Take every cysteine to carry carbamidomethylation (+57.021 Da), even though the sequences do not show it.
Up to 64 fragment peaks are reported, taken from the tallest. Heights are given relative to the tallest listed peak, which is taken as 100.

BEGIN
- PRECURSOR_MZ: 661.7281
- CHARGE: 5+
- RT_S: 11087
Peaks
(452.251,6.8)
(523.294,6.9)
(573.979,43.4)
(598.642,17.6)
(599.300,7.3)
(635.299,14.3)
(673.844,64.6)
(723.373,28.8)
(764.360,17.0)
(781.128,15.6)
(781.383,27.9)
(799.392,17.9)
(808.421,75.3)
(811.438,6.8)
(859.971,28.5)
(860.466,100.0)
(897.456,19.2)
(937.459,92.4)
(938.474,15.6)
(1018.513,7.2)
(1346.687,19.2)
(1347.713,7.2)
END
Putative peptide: IAWKHDVQCMIEGPGHVPMQLIKENMDK (confidence 60%)
Matched peaks:
764.360 → y(6)
1346.687 → y(11)
673.844 → y(11)^2
723.373 → y(12)^2
897.456 → y(16)^2
598.642 → y(16)^3
1018.513 → y(18)^2
635.299 → b(10)^2

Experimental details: Sample organism: Pseudomonas putida KT2440. Sample conditions: strain: PaW85 (KT2440 isogenic); material: whole cells; genotype: rluA deletion; medium: M9 glucose + casamino acids; time: mid-log phase. Enzyme used for proteolysis: trypsin. Mass spectrometer used: LTQ Orbitrap XL.